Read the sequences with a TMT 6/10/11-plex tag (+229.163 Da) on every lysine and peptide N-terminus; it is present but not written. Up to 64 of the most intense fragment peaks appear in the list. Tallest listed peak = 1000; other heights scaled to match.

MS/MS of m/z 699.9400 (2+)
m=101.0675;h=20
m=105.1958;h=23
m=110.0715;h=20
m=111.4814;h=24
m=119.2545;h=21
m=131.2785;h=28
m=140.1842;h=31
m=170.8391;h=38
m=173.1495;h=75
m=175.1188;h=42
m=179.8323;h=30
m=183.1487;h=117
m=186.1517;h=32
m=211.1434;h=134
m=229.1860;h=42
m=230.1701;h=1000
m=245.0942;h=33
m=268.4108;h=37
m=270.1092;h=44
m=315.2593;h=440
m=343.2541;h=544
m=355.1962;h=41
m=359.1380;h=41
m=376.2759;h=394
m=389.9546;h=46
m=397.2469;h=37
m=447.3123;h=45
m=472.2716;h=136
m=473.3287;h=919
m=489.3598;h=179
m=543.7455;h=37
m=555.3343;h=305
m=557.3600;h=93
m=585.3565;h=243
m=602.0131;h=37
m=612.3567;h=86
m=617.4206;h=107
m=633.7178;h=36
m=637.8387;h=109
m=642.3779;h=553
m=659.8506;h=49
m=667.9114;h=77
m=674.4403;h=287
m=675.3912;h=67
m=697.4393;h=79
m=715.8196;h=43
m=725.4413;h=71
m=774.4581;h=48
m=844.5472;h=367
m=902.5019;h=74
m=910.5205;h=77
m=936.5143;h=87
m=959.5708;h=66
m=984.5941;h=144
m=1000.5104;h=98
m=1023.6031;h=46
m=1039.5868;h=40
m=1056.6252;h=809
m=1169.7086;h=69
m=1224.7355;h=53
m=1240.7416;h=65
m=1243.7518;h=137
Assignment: LPDGIGQLK, secure, 99%
Mods: only the fixed ones
Chemical formula: C58[13C]8H113N13[15N]2O17
Calculated mass: 1397.8648 Da
Precursor mass error: +0.5 ppm
Share of listed intensity explained: 53%
Cleavages seen: 8 of 8
Stretches of unproven order: none
Fragment annotation: intact tag at 230.1701, int PDG at 270.1092, a1+ at 315.2593, b1+ at 343.2541, y1+ at 376.2759, y2+ at 489.3598, b3+ at 555.3343, b4+ at 612.3567, y3+ at 617.4206, y4+ at 674.4403, b5+ at 725.4413, y6+ at 844.5472, b7+ at 910.5205, y7+ at 959.5708, b8+ at 1023.6031, y8+ at 1056.6252

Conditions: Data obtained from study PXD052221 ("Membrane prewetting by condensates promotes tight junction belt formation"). The sample comes from Canis lupus familiaris. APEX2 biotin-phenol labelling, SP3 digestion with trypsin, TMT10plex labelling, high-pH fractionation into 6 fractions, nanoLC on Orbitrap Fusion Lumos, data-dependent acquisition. Recorded for this sample: strain: MDCK-II. The digest was prepared with trypsin. The experiment used Orbitrap Fusion Lumos as its mass spectrometer.